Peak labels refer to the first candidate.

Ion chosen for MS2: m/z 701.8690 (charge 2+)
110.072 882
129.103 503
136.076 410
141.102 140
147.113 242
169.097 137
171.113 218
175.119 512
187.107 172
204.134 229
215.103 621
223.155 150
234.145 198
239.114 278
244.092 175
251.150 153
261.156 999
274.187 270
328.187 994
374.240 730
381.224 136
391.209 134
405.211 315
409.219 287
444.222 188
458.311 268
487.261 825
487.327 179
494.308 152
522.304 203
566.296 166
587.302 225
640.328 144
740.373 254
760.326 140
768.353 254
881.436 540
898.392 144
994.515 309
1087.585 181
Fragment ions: y1 +K (147.11); y2 +S (234.15); y4 +GN (405.21); y7 +AYE (768.35); y8 +L (881.44); y9 +I (994.52); y10 2+ +H (566.30); b2 +VA (171.11); b4 +TH (409.22); b5 +I (522.30); y1-H2O (129.10); b4-H2O (391.21); a4 (381.22); a5 (494.31); immonium H (110.07); immonium Y (136.08)
Candidates:
1) VATHILAYEGNSK (confidence 99%)
Modifications: none
Calculated monoisotopic mass: 1401.7252 Da
Mass error: -1.3 ppm
Explained intensity: 38%
Backbone bonds with an ion: 8 of 12

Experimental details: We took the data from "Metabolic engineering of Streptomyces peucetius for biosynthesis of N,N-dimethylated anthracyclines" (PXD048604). The sample was obtained from Streptomyces peucetius subsp. caesius. The digest was prepared with trypsin. Mass spectrometer: Q Exactive HF. Fragmentation method: HCD.